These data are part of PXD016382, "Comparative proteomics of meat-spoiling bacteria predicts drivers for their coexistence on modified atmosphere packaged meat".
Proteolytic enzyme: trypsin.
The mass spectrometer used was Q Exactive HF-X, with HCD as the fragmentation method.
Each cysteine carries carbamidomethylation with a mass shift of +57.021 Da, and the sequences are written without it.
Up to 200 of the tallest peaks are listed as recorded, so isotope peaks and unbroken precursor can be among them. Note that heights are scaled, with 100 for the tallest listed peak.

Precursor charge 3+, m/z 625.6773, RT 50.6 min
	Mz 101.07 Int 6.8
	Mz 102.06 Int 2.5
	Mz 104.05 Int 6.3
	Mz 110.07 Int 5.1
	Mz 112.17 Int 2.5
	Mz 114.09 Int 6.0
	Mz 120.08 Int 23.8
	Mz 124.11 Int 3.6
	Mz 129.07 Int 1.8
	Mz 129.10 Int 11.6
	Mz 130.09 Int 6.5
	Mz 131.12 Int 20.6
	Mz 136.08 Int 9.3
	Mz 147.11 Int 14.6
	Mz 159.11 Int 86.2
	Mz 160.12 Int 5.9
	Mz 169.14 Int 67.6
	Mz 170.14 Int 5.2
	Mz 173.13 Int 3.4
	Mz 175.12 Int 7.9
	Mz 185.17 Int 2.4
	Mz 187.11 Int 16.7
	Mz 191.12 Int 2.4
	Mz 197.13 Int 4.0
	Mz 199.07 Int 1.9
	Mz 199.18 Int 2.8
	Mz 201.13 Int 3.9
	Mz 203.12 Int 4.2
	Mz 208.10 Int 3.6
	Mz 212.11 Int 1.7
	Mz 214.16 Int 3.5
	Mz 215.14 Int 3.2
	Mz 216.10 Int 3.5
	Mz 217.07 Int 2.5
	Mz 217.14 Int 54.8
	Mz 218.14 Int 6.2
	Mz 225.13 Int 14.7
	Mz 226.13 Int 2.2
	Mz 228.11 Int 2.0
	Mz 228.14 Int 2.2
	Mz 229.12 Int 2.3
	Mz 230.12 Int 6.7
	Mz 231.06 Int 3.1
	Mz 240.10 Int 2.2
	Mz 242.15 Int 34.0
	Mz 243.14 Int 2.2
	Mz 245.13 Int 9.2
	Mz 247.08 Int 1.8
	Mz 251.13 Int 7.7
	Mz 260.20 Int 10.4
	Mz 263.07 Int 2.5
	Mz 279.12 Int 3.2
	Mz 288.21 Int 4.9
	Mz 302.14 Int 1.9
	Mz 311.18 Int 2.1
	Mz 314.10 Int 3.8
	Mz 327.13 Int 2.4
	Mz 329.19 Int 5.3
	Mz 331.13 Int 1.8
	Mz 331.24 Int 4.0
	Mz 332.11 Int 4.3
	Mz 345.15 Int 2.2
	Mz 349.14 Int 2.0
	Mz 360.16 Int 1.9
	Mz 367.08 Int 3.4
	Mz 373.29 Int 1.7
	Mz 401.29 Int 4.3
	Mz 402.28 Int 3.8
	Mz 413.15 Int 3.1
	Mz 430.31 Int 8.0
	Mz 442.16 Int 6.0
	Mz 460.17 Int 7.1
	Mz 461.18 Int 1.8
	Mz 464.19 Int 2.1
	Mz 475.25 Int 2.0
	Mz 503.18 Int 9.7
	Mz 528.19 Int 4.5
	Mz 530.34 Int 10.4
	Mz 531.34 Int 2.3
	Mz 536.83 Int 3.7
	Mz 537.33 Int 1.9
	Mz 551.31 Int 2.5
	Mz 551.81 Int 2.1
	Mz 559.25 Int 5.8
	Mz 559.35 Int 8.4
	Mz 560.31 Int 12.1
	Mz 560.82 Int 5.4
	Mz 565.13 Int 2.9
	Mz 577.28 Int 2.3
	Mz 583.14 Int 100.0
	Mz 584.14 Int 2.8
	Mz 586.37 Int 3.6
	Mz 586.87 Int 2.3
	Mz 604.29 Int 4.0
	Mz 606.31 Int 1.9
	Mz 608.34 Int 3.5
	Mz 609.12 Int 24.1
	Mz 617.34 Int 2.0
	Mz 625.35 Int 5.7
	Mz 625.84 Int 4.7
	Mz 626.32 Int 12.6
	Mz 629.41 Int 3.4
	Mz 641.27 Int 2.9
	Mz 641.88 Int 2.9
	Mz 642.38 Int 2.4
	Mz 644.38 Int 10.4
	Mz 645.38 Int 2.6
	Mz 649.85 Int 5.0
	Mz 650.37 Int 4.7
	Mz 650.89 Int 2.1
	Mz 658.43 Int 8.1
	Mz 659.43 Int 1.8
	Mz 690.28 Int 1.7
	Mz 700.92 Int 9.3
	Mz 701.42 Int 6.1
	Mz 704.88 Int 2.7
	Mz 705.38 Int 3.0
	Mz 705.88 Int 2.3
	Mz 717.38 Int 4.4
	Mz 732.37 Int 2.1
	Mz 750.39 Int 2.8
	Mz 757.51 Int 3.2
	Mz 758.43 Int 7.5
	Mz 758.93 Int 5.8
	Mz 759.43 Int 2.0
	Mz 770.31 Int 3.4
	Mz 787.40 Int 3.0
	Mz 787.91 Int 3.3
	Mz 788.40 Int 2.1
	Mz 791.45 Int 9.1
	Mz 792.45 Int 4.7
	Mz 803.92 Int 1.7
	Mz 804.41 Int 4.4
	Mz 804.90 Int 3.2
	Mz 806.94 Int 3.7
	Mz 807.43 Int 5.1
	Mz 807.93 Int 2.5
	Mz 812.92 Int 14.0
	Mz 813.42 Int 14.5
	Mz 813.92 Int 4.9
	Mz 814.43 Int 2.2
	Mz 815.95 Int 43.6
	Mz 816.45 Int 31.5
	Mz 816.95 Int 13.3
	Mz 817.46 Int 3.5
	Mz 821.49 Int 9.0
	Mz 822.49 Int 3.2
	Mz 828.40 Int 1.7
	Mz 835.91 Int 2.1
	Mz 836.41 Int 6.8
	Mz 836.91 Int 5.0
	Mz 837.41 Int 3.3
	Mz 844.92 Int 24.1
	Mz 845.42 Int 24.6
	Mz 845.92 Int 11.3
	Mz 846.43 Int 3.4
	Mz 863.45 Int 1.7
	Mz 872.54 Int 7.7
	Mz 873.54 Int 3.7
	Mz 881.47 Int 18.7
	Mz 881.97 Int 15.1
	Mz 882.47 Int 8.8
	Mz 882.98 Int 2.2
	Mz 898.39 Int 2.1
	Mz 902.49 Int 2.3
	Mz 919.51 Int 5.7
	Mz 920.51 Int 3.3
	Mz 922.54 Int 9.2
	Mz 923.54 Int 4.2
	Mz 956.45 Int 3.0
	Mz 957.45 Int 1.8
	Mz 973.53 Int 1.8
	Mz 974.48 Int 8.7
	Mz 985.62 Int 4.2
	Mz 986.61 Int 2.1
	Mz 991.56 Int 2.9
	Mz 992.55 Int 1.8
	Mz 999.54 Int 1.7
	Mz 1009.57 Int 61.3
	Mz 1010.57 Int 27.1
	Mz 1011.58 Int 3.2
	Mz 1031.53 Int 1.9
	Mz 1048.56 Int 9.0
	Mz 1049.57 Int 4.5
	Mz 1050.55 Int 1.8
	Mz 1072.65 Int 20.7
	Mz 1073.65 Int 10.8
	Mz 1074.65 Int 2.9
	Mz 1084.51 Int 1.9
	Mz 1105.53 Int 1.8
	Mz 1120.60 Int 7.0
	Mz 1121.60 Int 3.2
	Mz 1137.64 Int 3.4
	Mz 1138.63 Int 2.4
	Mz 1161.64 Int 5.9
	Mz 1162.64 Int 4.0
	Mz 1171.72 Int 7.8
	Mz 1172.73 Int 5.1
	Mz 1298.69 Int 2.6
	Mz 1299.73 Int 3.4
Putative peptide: LMDDTQVSIDKVQAALK
Match confidence: very strong, 99%
PTMs: none | Precursor mass error: +15.0 ppm | Share of listed intensity explained: 29% | Backbone bonds with an ion: 15 of 16 | Observed mass: 1874.010 Da | Order not shown by the fragments: T5-Q6
Fragment annotation:
101.07  imm. Q
104.05  imm. M
129.10  y1-H2O
130.09  y1-NH3
147.11  y1
217.14  a2
218.14  a2 M+1
245.13  b2
260.20  y2
311.18  internal TQV-H2O
314.10  internal DDT-H2O
327.13  internal DTQ-H2O
329.19  internal TQV
331.24  y3
332.11  internal DDT
345.15  internal DTQ
360.16  b3
402.28  y4
460.17  internal DDTQ
461.18  internal DDTQ M+1
530.34  y5
531.34  y5 M+1
536.83  y10^2
537.33  y10^2 M+1
586.37  y11^2
586.87  y11^2 M+1
629.41  y6
641.88  y12-NH3^2
642.38  y12-NH3^2 M+1
700.92  y13^2
701.42  y13^2 M+1
757.51  y7
758.43  y14^2
758.93  y14^2 M+1
759.43  y14^2 M+2
806.94  y15-H2O^2
807.43  y15-NH3^2
807.93  y15-NH3^2 M+1
815.95  y15^2
816.45  y15^2 M+1
816.95  y15^2 M+2
817.46  y15^2 M+3
872.54  y8
873.54  y8 M+1
881.47  y16^2
881.97  y16^2 M+1
882.47  y16^2 M+2
882.98  y16^2 M+3
985.62  y9
1072.65  y10
1073.65  y10 M+1
1074.65  y10 M+2
1171.72  y11
1172.73  y11 M+1
Probable co-eluting peptide: SVDM[Oxidation]QHLEQFNELLR (3+, m/z 625.65): y1 175.12, b2 187.11, y2 288.21, b3 302.14, y3 401.29, y5 644.38, y6 791.45, y7 919.51, y8 1048.56, y9 1161.64, y10 1298.69